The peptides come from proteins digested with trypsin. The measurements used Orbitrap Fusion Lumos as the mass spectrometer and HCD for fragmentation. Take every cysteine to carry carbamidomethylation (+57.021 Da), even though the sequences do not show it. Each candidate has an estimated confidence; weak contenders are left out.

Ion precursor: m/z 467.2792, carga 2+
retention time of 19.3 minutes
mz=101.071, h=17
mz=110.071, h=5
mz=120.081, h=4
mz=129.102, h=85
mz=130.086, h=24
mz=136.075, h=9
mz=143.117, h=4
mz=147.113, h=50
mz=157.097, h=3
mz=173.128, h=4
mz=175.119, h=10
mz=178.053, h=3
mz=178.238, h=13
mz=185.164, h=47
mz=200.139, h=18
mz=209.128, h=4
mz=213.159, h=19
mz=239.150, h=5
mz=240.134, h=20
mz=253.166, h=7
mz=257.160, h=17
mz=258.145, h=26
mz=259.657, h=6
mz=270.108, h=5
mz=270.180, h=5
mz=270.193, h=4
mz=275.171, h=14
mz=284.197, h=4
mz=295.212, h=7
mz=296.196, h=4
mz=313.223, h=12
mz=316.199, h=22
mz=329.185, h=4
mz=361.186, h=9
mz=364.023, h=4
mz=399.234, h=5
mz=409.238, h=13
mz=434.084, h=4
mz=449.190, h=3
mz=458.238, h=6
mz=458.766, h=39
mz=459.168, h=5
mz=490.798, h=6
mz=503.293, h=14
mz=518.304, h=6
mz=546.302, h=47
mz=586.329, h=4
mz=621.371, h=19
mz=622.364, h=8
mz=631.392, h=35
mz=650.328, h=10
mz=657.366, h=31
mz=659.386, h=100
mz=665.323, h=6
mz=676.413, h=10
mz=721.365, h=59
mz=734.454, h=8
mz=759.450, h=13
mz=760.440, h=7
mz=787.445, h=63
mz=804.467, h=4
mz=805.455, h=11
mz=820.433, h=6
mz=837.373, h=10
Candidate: LREFIQK (highly likely)
PTMs: none; Formula: C43H72N12O11; Calculated monoisotopic mass: 932.5444 Da; Precursor mass error: -0.5 ppm
Peak labels:
y1	147.113
y2	275.171
b2	270.193
b3	399.234
b4	546.302
b5	659.386
b6	787.445
y1-H2O	129.102
y1-NH3	130.086
y2-H2O	257.160
y2-NH3	258.145
b2-NH3	253.166
a4	518.304
a5	631.392
a6	759.450
precursor-NH3²⁺	458.766
Q immonium	101.071
F immonium	120.081